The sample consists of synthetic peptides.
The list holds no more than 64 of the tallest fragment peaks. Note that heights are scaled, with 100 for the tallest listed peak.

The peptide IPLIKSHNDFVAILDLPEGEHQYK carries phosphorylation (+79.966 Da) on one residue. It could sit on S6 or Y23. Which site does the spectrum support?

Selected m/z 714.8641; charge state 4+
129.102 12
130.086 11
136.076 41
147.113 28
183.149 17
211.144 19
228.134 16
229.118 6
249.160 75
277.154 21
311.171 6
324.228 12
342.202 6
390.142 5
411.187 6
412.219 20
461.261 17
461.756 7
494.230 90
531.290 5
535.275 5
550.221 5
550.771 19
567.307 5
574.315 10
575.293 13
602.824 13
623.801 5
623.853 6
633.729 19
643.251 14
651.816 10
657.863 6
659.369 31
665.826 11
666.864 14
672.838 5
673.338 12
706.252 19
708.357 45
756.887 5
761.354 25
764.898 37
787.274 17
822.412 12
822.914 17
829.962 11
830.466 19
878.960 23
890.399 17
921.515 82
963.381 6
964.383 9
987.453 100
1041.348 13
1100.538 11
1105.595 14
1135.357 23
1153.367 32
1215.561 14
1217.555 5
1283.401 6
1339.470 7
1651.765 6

The signal assigned to y8++ at 494.230, b12++ at 708.357 and y8 at 987.453 is compatible with S6 and not with Y23. S6 is the modified position, so the peptide reads IPLIKS(ph)HNDFVAILDLPEGEHQYK.

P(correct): 99%
Peak labels: y1 at 147.113, y4 at 575.293, y6 at 761.354, y7 at 890.399, y8 at 987.453, y8++ at 494.230, y9 at 1100.538, y9++ at 550.771, y10 at 1215.561, y13++ at 756.887, b2 at 211.144, b3 at 324.228, b11++ at 672.838, b12++ at 708.357, b13++ at 764.898, b15++ at 878.960, y1-H2O at 129.102, y1-NH3 at 130.086, b10-H3PO4++ at 574.315, b11-H3PO4++ at 623.853, b12-H3PO4++ at 659.369, b15-H3PO4++ at 829.962, a2 at 183.149, int LD at 229.118, int ILD at 342.202, int PEGEH at 550.221, Y immonium at 136.076, b15-H3PO4++ iso1 at 830.466